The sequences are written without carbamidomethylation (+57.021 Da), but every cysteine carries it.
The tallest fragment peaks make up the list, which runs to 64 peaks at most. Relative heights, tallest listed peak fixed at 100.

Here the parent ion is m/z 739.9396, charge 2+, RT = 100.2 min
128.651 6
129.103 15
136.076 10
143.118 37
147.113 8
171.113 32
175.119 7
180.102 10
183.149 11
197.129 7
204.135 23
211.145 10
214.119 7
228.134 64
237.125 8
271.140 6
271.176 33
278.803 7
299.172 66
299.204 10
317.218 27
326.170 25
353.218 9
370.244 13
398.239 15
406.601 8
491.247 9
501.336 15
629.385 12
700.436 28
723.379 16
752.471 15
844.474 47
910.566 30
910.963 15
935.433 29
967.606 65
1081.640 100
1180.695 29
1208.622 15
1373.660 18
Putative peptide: AVGAVNGPIAQAILGK
Conf.: almost certain
Other candidates: nothing close
Elemental formula: C66H115N19O19
Calculated mass: 1477.8617 Da
Precursor mass error: +2.0 ppm
Share of listed intensity explained: 69%
Bond coverage: 11 of 15
Measured neutral mass: 1477.865 Da
Labelled peaks: 147.113 = y1 +K, 204.135 = y2 +G, 317.218 = y3 +L, 501.336 = y5 +AI, 700.436 = y7 +AQ, 910.566 = y9 +PI, 967.606 = y10 +G, 1081.640 = y11 +N, 1180.695 = y12 +V, 171.113 = b2 +AV, 228.134 = b3 +G, 299.172 = b4 +A, 398.239 = b5 +V, 129.103 = y1-H2O, 143.118 = a2, 271.176 = a4, 370.244 = a5, 183.149 = int. PI-CO, 211.145 = int. PI, 214.119 = int. VN, 271.140 = int. VNG

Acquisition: Sample source (organism): Salmonella enterica subsp. enterica serovar Typhimurium str. 14028S. The digestion used trypsin. The mass spectrometer used for acquisition was Q Exactive.